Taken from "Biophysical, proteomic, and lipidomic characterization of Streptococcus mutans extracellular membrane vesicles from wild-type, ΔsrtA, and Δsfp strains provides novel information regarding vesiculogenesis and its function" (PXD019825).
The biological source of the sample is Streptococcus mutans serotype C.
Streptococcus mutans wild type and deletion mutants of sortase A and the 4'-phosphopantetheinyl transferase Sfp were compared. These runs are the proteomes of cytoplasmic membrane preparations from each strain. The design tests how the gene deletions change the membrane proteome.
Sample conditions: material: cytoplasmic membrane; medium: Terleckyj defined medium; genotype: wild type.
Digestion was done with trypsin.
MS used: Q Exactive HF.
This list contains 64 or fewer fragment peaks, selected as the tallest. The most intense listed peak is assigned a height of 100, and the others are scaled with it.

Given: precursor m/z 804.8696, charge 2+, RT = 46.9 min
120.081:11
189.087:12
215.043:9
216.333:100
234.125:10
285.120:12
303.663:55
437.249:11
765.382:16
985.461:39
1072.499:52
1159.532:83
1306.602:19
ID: STNFSSGYQAEYVR
Posterior probability: 99%
Modified residues: none
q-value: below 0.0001
Species: Streptococcus mutans
Neutral mass: 1607.725 Da
Order not fixed by the main ion series: S1-T2, G7-Y8, Q9-E11, Y12-R14
Peak identities: y3 (437.25), y6 (765.38), y8 (985.46), y9 (1072.50), y10 (1159.53), y11 (1306.60), b2 (189.09), b3-H2O (285.12), Imm-F (120.08)